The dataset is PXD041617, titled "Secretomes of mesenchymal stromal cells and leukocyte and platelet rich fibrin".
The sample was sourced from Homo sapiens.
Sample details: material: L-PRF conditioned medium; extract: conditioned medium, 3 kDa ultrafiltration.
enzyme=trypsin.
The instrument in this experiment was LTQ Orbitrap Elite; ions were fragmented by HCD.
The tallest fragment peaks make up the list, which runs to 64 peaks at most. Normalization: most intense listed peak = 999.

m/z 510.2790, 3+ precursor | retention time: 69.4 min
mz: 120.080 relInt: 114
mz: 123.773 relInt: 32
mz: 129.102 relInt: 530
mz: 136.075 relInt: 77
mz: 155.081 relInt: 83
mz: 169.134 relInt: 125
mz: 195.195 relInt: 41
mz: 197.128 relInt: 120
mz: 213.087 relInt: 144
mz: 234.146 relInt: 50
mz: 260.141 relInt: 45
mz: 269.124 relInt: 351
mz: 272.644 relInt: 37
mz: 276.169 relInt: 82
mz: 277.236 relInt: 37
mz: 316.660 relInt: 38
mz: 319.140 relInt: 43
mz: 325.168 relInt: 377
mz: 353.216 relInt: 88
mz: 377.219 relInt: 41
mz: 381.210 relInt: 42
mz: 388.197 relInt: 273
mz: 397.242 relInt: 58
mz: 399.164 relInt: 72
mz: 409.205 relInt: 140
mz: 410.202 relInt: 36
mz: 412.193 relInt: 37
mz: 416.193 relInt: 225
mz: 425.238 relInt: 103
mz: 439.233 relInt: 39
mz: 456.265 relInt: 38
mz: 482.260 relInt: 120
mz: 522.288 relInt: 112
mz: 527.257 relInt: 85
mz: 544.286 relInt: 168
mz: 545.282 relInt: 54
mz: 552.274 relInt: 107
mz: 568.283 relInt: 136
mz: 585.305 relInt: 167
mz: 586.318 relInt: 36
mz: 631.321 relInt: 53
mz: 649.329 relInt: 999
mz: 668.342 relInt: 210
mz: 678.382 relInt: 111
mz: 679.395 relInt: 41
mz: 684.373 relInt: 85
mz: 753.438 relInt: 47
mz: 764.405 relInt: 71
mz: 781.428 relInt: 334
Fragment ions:
* 120.080 = immonium F
* 234.146 = y2
* 260.141 = b2
* 269.124 = internal PGN
* 316.660 = y6-NH3++
* 319.140 = internal GNF
* 325.168 = y6++
* 381.210 = y3
* 409.205 = internal PVPD
* 416.193 = internal PGNF
* 425.238 = internal VPDL
* 439.233 = b4-NH3
* 456.265 = b4
* 522.288 = internal PVPDL
* 544.286 = internal PGNFK
* 552.274 = y5
* 631.321 = y6-H2O
* 649.329 = y6
* 668.342 = b6
* 764.405 = b7-NH3
* 781.428 = b7
Peptide candidates:
* MKPVPDLVPGNFKS (99%)
Modified residues: none | Mass error: +2.1 ppm | Share of listed intensity explained: 57% | Bonds covered: 8 of 13 | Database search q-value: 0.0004 | From protein: Fibrinogen alpha chain (FGA, P02671) | Location: 226-239 | Specificity: one end was not made by the enzyme | Order taken from the database: M1-K2, P3-V4, P5-D6, G10-N11, K13-S14